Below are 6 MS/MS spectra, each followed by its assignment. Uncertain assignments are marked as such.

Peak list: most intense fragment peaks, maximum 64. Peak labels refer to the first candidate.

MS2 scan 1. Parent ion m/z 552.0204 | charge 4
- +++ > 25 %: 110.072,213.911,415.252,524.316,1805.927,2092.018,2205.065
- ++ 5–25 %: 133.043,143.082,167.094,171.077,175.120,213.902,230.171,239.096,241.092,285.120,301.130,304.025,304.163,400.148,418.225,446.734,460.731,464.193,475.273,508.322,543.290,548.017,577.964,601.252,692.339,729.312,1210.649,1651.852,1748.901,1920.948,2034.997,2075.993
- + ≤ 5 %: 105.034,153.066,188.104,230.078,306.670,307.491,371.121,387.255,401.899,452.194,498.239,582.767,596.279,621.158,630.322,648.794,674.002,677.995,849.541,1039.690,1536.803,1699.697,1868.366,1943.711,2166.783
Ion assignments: 133.043 [Imm-C(cam)]; 143.082 [a1]; 171.077 [b1]; 175.120 [y1]; 188.104 [y3 2+]; 230.171 [cleaved tag]; 304.163 [y2]; 2034.997 [y15]; 2205.065 [precursor]
First choice: [Acetyl]-QPEGLK[TMT6plex]C[Carbamidomethyl]RMEESNAER
Probability correct: 0.35
Could also be: something unlisted [0.65]
Measured neutral mass: 2204.052 Da

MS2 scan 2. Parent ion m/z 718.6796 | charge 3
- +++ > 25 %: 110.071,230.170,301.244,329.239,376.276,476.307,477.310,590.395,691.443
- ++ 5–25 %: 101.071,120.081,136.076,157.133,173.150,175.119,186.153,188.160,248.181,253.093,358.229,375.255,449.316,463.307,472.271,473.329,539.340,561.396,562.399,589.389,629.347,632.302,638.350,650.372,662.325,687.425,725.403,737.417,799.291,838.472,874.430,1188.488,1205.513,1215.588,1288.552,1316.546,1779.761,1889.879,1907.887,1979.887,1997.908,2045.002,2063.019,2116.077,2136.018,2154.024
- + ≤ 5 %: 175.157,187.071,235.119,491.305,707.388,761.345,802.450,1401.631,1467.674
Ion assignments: nothing assigned
First choice: not identified
Measured neutral mass: 2153.017 Da

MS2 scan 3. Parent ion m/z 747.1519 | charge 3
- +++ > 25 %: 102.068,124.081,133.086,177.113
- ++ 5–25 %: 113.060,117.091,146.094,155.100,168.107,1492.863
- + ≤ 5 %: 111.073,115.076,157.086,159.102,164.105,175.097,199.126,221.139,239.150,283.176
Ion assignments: nothing assigned
First choice: [TMT6plex]-SHWK[TMT6plex]K[TMT6plex]TPVVLK[TMT6plex]
Probability correct: 0.60
Could also be: something unlisted [0.40]
Measured neutral mass: 2238.434 Da

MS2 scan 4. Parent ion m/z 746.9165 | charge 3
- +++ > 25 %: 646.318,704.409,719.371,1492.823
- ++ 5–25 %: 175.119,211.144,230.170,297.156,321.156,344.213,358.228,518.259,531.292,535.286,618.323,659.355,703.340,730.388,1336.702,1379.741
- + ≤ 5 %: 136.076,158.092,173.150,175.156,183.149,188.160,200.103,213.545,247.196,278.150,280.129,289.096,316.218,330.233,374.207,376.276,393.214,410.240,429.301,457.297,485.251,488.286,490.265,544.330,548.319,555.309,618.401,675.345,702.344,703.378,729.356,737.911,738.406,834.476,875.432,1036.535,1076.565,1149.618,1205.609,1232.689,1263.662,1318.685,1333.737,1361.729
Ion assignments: nothing assigned
First choice: not identified
Measured neutral mass: 2237.728 Da

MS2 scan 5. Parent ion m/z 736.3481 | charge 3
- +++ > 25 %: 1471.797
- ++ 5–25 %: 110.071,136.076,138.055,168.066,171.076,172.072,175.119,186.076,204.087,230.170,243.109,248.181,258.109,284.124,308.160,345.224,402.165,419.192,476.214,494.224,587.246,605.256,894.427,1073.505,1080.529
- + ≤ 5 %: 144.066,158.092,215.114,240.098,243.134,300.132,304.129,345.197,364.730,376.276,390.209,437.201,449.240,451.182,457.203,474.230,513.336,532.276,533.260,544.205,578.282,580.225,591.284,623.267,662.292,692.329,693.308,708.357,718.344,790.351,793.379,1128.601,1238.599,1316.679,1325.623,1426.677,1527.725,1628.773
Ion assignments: nothing assigned
First choice: no reliable match
Measured neutral mass: 2206.022 Da

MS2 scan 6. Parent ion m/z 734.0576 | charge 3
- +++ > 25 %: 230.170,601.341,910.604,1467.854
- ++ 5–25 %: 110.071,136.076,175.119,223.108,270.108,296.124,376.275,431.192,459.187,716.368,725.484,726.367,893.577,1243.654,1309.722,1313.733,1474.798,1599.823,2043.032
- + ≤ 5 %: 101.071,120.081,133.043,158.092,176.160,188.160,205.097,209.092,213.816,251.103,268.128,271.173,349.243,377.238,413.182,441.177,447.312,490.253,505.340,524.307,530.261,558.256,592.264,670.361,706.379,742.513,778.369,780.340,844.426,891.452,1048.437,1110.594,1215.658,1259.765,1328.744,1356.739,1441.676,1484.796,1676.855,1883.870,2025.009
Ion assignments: nothing assigned
First choice: not identified
Measured neutral mass: 2199.151 Da

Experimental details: Species of origin: Homo sapiens. Biopsies lysed in 8 M urea, homogenized, reduced/alkylated, trypsin digested, TMT-11plex labelled and pooled; offline reverse-phase fractionation (discovery cohort); TiO2 phosphopeptide enrichment; Easy nLC 1200 nanoflow LC on Q Exactive HF-X, HCD; MaxQuant search. Peptides were produced with trypsin as the protease. Note that the instrument was Q Exactive HF-X. Where isotope peaks gave a fragment's charge, it was converted to its singly charged m/z.